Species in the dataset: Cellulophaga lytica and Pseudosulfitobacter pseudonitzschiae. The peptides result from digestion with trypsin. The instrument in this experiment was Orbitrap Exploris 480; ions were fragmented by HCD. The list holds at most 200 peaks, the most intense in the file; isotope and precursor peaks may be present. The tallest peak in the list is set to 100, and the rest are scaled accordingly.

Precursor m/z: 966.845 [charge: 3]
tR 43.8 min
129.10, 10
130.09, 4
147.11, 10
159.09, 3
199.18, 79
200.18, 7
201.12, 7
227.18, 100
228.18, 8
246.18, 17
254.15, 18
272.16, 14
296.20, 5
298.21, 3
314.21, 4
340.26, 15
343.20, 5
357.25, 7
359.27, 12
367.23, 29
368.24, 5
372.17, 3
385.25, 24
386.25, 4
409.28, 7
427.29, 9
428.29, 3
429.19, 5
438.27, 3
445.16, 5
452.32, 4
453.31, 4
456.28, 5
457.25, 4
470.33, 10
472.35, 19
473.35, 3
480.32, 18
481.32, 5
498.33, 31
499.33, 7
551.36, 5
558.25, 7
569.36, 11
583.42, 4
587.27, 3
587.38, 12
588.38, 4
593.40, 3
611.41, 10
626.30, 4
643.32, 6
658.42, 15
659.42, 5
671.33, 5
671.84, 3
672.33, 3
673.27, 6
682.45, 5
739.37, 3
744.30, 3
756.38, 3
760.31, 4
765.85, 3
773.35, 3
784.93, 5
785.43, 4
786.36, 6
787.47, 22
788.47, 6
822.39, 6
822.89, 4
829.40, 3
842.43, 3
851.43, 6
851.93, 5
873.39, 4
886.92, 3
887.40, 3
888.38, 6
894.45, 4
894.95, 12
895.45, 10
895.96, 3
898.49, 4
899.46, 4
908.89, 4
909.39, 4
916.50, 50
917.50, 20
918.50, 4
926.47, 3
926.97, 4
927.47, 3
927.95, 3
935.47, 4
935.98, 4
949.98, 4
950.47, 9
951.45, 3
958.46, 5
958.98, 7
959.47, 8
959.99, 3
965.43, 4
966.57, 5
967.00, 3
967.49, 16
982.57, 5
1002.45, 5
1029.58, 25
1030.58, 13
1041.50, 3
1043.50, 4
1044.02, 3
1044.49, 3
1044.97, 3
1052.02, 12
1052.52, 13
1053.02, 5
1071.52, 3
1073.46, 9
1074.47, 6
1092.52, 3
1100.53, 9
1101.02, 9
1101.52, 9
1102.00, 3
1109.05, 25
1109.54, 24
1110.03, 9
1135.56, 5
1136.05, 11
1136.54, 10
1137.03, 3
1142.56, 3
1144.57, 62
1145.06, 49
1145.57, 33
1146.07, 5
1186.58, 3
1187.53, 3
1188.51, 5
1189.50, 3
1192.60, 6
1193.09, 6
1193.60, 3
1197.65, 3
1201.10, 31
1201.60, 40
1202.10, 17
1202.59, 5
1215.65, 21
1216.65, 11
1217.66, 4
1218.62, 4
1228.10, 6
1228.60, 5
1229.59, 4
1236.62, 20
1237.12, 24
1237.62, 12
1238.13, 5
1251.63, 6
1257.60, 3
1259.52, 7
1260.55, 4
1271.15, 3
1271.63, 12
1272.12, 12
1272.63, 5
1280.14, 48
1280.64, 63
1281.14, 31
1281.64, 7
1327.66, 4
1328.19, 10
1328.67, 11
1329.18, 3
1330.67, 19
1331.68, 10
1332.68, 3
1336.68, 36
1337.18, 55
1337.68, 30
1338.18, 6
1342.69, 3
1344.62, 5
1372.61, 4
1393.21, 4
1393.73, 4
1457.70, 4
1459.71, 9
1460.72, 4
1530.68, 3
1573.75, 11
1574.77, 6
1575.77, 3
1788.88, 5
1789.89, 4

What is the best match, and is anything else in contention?
* LLLSAIANWQSKNEDADIEEADLIVK [0.99]

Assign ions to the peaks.
b(2)	227.18
a(2)	199.18
y(23)^2 isotope	1280.64
y(24)^2 isotope	1337.18
y(8)	916.50
y(23)^2	1280.14
y(21)^2 isotope	1201.60
y(24)^2	1336.68
y(21)^2	1201.10
y(23)^2 2nd isotope	1281.14
b(5)	498.33
y(24)^2 2nd isotope	1337.68
y(9)	1029.58
y(19)^2	1109.05
int LLSA	385.25
y(22)^2 isotope	1237.12
y(7)	787.47
y(11)	1215.65
y(22)^2	1236.62
y(8) isotope	917.50
y(12)	1330.67
y(4)	472.35
int LSA-H2O	254.15
b(5)-H2O	480.32
y(21)^2 2nd isotope	1202.10
y(2)	246.18
b(3)	340.26
y(6)	658.42
int LSA	272.16
y(18)^2 isotope	1052.52
y(9) isotope	1030.58
y(22)^2 2nd isotope	1237.62
y(18)^2	1052.02
y(3)	359.27
y(23)-NH3^2 isotope	1272.12
y(16)^2	894.95
y(5)	587.38
y(23)-NH3^2	1271.63
y(20)-NH3^2	1136.05
y(14)	1573.75
y(11) isotope	1216.65
y(5)-H2O	569.36
y(1)-H2O	129.10
a(5)	470.33
b(6)	611.41
y(1)	147.11
y(16)^2 isotope	895.45
y(12) isotope	1331.68
y(20)-NH3^2 isotope	1136.54
y(17)-NH3^2	950.47
b(4)	427.29
y(13)	1459.71
y(19)-NH3^2	1100.53
b(2) isotope	228.18
b(4)-H2O	409.28
a(2) isotope	200.18
int LS	201.12
b(5) isotope	499.33
y(23)^2 3rd isotope	1281.64
y(17)^2	958.98
y(24)^2 3rd isotope	1338.18
y(7) isotope	788.47
y(21)-NH3^2 isotope	1193.09
y(15)^2	851.43
y(21)-NH3^2	1192.60
y(22)-NH3^2	1228.10
int EEAD	445.16
y(22)-NH3^2 isotope	1228.60
b(5)-H2O isotope	481.32
y(6) isotope	659.42
y(20)-H2O^2	1135.56
b(14)^2	784.93
y(15)^2 isotope	851.93
b(7)	682.45
int LLS-H2O	296.20
int SAIA	343.20
y(21)^2 3rd isotope	1202.59
y(23)-NH3^2 2nd isotope	1272.63
b(9)	982.57
y(16)	1788.88
y(18)^2 2nd isotope	1053.02
y(24)-H2O^2	1327.66
y(8)-H2O	898.49
y(16) isotope	1789.89
y(1)-NH3	130.09
y(11) 2nd isotope	1217.66
y(18)-NH3^2	1043.50
b(17)^2 isotope	935.98
b(17)-NH3^2	926.97
y(5) isotope	588.38
int LLSA isotope	386.25
int LLS	314.21
b(17)^2	935.47
a(6)	583.42
b(14)^2 isotope	785.43
y(17)-H2O^2	949.98
y(25)^2	1393.21
y(13) isotope	1460.72
immonium W	159.09
y(12) 2nd isotope	1332.68
b(4) isotope	428.29
b(11)	1197.65
b(6)-H2O	593.40
y(21)-NH3^2 2nd isotope	1193.60
y(4) isotope	473.35
b(15)^2	842.43
b(17)-H2O^2	926.47
b(17)-NH3^2 isotope	927.47

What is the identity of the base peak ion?
The ion at m/z 227.18 is b(2), corresponding to the first 2 residues (LL), charge 1+.

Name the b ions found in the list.
b2, b3, b4, b5, b6, b7, b9, b11, b14, b15 and b17.

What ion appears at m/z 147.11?
Ion y(1) is the peak at m/z 147.11: the last residue (K), charge 1+.

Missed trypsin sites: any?
The number of missed sites is 1: after K12.